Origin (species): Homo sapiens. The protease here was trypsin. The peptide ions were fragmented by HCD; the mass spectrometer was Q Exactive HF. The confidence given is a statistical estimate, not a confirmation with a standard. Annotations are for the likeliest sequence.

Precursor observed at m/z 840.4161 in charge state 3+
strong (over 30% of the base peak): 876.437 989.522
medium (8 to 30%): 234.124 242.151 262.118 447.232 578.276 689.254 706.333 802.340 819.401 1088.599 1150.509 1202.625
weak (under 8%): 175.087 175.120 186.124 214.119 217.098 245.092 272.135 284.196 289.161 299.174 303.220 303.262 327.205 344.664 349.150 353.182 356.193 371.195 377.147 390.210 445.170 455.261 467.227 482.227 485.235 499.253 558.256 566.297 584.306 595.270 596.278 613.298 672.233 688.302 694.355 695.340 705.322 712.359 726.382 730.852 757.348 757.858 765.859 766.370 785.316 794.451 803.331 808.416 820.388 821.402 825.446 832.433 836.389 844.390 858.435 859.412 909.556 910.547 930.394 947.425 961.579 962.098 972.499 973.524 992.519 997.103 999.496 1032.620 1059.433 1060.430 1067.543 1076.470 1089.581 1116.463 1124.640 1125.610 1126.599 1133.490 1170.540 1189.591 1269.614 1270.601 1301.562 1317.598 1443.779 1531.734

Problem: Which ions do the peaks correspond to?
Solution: 175.120 [y1 +R], 289.161 [y2 +N], 390.210 [y3 +T], 447.232 [y4 +G], 578.276 [y5 +M], 706.333 [y6 +Q], 819.401 [y7 +L], 876.437 [y8 +G], 989.522 [y9 +I], 1088.599 [y10 +V], 1202.625 [y11 +N], 1443.779 [y13 +GK(+56.03)], 262.118 [b2 +NF], 349.150 [b3 +S], 947.425 [b8], 1076.470 [b9 +E], 1133.490 [b10 +G], 1317.598 [b11 +K(+56.03)], 765.859 [b13²⁺ +NV], 272.135 [y2-NH3], 344.664 [y6-H2O²⁺], 858.435 [y8-H2O], 859.412 [y8-NH3], 972.499 [y9-NH3], 245.092 [b2-NH3], 689.254 [b6-NH3], 802.340 [b7-NH3], 930.394 [b8-NH3], 1059.433 [b9-NH3], 1116.463 [b10-NH3], 757.348 [b13-NH3²⁺], 234.124 [a2], 186.124 [int(NV-CO)], 214.119 [int(NV)], 242.151 [int(QL)], 284.196 [int(IGL)], 299.174 [int(K(+56.03)N)], 327.205 [int(NVI)], 353.182 [int(LQE-H2O)], 356.193 [int(NQL)], 371.195 [int(LQE)], 445.170 [int(SDNQ)], 455.261 [int(GK(+56.03)NV)], 485.235 [int(EGK(+56.03)N)], 499.253 [int(QLQE)], 1060.430 [b9-NH3+i]

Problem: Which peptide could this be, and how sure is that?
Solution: NFSDNQLQEGK(+56.03)NVIGLQMGTNR
Reliability: 90%